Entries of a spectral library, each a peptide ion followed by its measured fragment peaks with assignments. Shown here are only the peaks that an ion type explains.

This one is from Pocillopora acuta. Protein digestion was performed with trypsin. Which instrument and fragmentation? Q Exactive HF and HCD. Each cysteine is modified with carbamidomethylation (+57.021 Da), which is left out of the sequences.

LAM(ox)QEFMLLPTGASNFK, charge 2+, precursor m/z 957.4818
147.113 118 y1
185.128 68 b2
262.119 70 NF internal
276.103 103 M(ox)Q internal
332.164 94 b3
405.147 66 M(ox)QE internal
495.256 117 y4
589.264 89 b5
623.322 122 y6
736.335 66 b6
803.403 114 y8-18
804.395 106 y8-17
821.416 999 y8
867.376 93 b7
934.501 348 y9
980.461 73 b8
1047.581 207 y10
1178.627 178 y11
1325.694 187 y12
1454.728 80 y13
Estimated probability: 99%

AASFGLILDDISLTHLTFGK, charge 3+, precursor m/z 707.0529
147.113 106 y1
171.113 109 GL internal
199.180 324 LI-28 internal
201.123 188 IS internal
204.134 256 y2
207.113 566 SF-28 internal
212.103 255 b3-18
227.175 205 LI internal
230.113 346 b3
235.108 212 SF internal
284.197 353 GLI internal
292.129 447 SFG internal
318.182 215 FGL internal
344.145 332 LDD internal
351.202 250 y3
405.213 189 SFGL internal
452.251 328 y4
457.230 229 ILDD internal
502.280 153 y9^2
565.336 181 y5
616.340 116 y11^2
673.850 224 y12^2
702.394 359 y6
730.394 427 y13^2
786.934 267 y14^2
803.439 493 y7
871.988 173 y16^2
916.527 287 y8
985.540 139 y9-18
1003.557 999 y9
1116.640 259 y10
1231.664 282 y11
1346.696 641 y12
1459.779 480 y13
1572.868 120 y14
Estimated probability: 99%

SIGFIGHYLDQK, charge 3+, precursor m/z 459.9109
101.071 91 immonium Q
110.072 220 immonium H
120.081 880 immonium F
129.102 579 y1-18
130.086 149 y1-17
136.076 447 immonium Y
147.113 238 y1
173.128 999 a2
177.102 158 GF-28 internal
201.123 210 b2
205.097 98 GF internal
257.160 79 y2-18
258.144 180 b3
275.171 85 y2
666.348 150 y5
860.424 126 y7
Estimated probability: 99%

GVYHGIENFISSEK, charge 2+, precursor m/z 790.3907
110.072 882 immonium H
120.081 381 immonium F
129.102 999 a2
130.087 192 y1-17
136.076 755 immonium Y
147.113 399 y1
201.123 177 IS internal
258.144 216 y2-18
301.129 200 YH internal
363.188 207 y3
429.226 286 a4
450.219 490 y4
457.221 248 b4
514.241 168 b5
630.815 712 y11^2
712.346 238 y12^2
1017.481 287 b9
1123.564 868 y10
1260.623 196 y11
Estimated probability: 99%